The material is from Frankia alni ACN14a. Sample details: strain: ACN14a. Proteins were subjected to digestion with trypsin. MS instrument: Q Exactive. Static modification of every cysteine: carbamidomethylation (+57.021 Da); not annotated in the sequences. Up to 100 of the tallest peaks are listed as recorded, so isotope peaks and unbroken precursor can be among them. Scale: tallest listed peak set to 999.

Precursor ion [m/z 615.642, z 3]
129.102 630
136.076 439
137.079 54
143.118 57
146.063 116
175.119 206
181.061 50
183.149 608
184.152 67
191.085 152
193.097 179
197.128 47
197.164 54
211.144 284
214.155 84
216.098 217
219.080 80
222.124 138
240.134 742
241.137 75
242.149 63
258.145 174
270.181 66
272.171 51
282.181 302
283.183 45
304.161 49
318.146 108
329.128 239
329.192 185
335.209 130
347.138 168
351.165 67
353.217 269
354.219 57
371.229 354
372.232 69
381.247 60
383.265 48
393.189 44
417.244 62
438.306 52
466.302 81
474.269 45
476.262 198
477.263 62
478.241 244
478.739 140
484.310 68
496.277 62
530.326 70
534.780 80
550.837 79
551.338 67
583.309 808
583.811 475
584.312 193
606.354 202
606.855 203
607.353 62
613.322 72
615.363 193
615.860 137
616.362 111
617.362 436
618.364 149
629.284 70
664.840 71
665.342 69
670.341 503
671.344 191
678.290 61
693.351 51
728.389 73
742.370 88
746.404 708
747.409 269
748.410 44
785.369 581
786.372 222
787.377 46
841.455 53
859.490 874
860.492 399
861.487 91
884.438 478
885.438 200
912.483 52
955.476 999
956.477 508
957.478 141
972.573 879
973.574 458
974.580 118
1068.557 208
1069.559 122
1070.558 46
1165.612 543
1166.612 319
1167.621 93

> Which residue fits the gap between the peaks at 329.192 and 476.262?
Gap 147.070: phenylalanine (F), residue mass 147.068.

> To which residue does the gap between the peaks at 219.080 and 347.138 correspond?
The match is glutamine (Q): gap 128.058, residue mass 128.059.

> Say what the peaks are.
y(1) = 175.119 | y(2) = 272.171 | y(3) = 329.192 | y(4) = 476.262 | y(5) = 613.322 | y(6) = 670.341 | y(7) = 785.369 | y(7)(2+) = 393.189 | y(8) = 884.438 | y(9) = 955.476 | y(9)(2+) = 478.241 | y(10) = 1068.557 | y(10)(2+) = 534.780 | y(11) = 1165.612 | y(11)(2+) = 583.309 | y(12)(2+) = 664.840 | y(13)(2+) = 693.351 | b(2) = 219.080 | b(3) = 347.138 | b(3)-18 = 329.128 | a(2) = 191.085 | internal PI-28 = 183.149 | internal PI = 211.144 | internal QL-28 = 214.155 | internal SQ = 216.098 | internal QL = 242.149 | internal PIA = 282.181 | internal GYP = 318.146 | internal PIAV = 381.247 | internal PIAVD = 496.277 | imm Y = 136.076 | imm Y M+1 = 137.079 | internal PI-28 M+1 = 184.152 | internal PIA M+1 = 283.183 | y(4) M+1 = 477.263 | y(9)(2+) M+1 = 478.739 | y(11)(2+) M+1 = 583.811 | y(11)(2+) M+2 = 584.312 | y(12)(2+) M+1 = 665.342 | y(6) M+1 = 671.344 | y(7) M+1 = 786.372 | y(7) M+2 = 787.377 | y(8) M+1 = 885.438 | y(9) M+1 = 956.477 | y(9) M+2 = 957.478 | y(10) M+1 = 1069.559 | y(10) M+2 = 1070.558 | y(11) M+1 = 1166.612 | y(11) M+2 = 1167.621

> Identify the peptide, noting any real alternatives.
1) MSQLGYPIAVDGHFGPR: 0.99